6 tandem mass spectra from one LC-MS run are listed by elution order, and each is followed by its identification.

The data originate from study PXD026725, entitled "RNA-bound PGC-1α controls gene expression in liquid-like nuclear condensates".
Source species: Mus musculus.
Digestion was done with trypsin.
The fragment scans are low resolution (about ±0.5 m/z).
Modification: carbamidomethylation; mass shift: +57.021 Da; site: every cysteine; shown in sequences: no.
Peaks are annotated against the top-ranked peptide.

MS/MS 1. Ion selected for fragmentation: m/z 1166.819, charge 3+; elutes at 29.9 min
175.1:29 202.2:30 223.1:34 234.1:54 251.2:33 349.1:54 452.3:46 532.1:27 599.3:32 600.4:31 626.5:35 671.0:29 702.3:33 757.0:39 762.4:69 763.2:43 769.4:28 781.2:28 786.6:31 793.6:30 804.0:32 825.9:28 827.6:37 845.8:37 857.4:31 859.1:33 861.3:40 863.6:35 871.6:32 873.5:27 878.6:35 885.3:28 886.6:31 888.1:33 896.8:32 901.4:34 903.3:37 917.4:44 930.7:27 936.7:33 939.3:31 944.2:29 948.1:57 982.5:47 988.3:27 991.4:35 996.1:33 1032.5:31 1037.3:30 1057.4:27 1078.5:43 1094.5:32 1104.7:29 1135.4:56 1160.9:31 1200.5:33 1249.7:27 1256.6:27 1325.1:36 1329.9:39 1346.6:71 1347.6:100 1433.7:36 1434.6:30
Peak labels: 234.1 y_2; 349.1 y_3; 175.1 y_3++; 599.3 y_5; 762.4 y_6; 1078.5 y_10; 1135.4 y_11; 1346.6 y_14; 1433.7 y_15; 845.8 b_26+++; 1249.7 y_13 or y_24++; 1160.9 prec-H2O+++; 763.2 y_6 13C; 1434.6 y_15 13C
Peptide call: QKGYGHGQGSYSSYSNSYNSPGGGGGSDYSYDSK
Probability: 90%
Formula: C148H204N42O58; Matched intensity: 26%; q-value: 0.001; Protein match: Interleukin enhancer-binding factor 3 (Ilf3, Q9Z1X4)

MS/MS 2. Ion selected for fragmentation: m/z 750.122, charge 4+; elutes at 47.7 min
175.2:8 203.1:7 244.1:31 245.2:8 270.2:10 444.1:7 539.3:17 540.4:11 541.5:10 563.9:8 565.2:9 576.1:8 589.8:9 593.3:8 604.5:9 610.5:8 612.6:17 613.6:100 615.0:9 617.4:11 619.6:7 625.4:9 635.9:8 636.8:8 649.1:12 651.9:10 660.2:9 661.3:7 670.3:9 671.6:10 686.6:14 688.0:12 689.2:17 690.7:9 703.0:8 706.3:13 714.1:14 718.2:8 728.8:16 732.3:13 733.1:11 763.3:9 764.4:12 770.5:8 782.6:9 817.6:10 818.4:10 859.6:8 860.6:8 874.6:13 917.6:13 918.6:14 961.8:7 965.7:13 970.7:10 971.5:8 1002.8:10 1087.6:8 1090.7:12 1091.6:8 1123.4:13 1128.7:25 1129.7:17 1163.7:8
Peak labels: 617.4 y_5; 764.4 y_6; 718.2 y_13++; 770.5 y_21+++; 244.1 b_2; 576.1 b_5; 689.2 b_6; 1087.6 b_10; 714.1 b_13++; 782.6 b_14++; 874.6 b_16++; 965.7 b_18-H2O++
Peptide call: KDGQM(ox)LPGEDEPLHALVTANTM(ox)ENVKK
Probability: 90%
Formula: C126H209N35O45S2; Matched intensity: 19%; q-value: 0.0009; Protein match: Splicing factor 1 (Sf1, Q64213)

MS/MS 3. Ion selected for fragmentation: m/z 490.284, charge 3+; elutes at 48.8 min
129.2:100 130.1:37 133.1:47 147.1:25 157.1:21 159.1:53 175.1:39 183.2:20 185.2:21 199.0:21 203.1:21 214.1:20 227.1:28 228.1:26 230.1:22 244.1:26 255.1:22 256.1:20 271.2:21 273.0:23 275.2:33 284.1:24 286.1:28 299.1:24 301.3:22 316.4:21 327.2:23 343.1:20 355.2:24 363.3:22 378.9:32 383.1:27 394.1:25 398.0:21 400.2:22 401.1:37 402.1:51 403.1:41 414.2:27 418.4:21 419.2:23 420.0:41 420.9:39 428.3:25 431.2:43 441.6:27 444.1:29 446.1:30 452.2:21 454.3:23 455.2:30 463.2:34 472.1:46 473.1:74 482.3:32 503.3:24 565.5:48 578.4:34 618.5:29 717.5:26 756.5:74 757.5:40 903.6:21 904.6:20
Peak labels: 147.1 y_1; 275.2 y_2; 431.2 y_4; 756.5 y_7; 378.9 y_7++; 185.2 b_2; 129.2 y_1-H2O; 414.2 y_4-NH3; 157.1 a_2; 757.5 y_7 13C
Peptide call: IADSVNLPLDGVKK
Probability: 90%
Formula: C65H113N17O21; Matched intensity: 21%; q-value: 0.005; Protein match: Zinc finger E-box-binding homeobox 1 (Zeb1, Q64318)

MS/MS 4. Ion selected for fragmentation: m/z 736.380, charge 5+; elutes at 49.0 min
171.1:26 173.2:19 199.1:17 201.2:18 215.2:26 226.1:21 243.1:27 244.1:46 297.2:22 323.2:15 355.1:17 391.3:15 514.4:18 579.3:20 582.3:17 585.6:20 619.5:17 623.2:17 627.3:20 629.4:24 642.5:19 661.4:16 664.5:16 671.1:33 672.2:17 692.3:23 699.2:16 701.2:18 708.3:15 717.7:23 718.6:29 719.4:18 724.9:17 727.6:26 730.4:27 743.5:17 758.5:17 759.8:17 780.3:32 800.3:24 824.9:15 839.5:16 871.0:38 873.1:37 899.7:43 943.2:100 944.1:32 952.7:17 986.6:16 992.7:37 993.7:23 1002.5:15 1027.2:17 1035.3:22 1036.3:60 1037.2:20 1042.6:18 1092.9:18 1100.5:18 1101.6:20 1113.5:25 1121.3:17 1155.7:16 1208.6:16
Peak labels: 244.1 y_2; 391.3 y_3; 1208.6 y_11; 661.4 y_12++; 871.0 y_16++; 899.7 y_17++; 943.2 y_18++; 1036.3 y_20++; 1092.9 y_21++; 1121.3 y_22++; 780.3 y_23+++; 243.1 b_2; 514.4 b_5; 1042.6 b_11; 1155.7 b_12; 671.1 b_14++; 1101.6 b_24-H2O++; 215.2 a_2; 642.5 b_6 or b_13++; 758.5 y_14++ or y_7-H2O; 992.7 y_19++ or y_9
Peptide call: IEGDVKGGQTGLQGPGLSVSGPQGHLESESGKVTFPK
Probability: 99%
Formula: C159H257N45O55; Matched intensity: 42%; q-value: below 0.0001; Protein match: AHNAK nucleoprotein (Ahnak, E9Q616)

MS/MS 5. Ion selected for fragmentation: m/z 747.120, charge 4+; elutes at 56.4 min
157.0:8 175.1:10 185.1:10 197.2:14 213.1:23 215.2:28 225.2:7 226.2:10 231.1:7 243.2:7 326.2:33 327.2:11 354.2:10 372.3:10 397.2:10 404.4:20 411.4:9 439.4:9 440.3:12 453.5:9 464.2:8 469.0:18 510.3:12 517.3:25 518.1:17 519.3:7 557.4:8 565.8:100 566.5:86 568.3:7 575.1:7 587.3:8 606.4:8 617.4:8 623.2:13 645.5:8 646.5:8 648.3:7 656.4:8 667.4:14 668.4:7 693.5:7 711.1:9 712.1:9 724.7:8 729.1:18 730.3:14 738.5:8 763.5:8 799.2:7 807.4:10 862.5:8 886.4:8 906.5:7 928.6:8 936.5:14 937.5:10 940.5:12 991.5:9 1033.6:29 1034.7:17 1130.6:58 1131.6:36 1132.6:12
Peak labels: 175.1 y_1; 440.3 y_3; 667.4 y_5; 936.5 y_8; 469.0 y_8++; 1033.6 y_9; 517.3 y_9++; 1130.6 y_10; 565.8 y_10++; 243.2 b_2; 372.3 b_3; 617.4 b_10++; 928.6 b_16++; 862.5 y_7-NH3; 225.2 b_2-H2O; 354.2 b_3-H2O; 940.5 b_8-H2O; 215.2 a_2; 668.4 y_5 13C; 937.5 y_8 13C; 1034.7 y_9 13C; 1131.6 y_10 13C
Peptide call: EIEVDEKDFQPSPDLIPPGPDVQHQR
Probability: 90%
Formula: C131H201N35O45; Matched intensity: 46%; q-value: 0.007; Protein match: Xin actin-binding repeat-containing protein 1 (Xirp1, O70373)

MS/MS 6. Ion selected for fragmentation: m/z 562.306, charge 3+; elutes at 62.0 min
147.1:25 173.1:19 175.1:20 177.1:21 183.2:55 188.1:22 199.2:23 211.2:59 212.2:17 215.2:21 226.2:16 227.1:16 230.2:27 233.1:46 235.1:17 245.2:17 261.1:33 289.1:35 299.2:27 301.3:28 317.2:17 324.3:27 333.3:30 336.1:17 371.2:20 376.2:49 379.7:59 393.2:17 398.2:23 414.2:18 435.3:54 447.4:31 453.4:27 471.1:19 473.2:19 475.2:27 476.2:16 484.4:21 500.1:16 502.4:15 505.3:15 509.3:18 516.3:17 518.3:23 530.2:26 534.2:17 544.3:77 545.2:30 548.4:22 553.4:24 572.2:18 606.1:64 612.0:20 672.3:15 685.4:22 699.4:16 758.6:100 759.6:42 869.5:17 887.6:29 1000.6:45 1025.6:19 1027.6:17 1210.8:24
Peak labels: 147.1 y_1; 435.3 y_3; 548.4 y_4; 758.6 y_6; 379.7 y_6++; 887.6 y_7; 1000.6 y_8; 1210.8 y_10; 606.1 y_10++; 261.1 b_2; 376.2 b_3; 475.2 b_4; 572.2 b_5; 685.4 b_6; 869.5 y_7-H2O; 233.1 a_2; 544.3 a_5; 759.6 y_6 13C
Peptide call: MEDVPLLEPLICKK
Probability: 99%
Formula: C75H129N17O22S2; Matched intensity: 42%; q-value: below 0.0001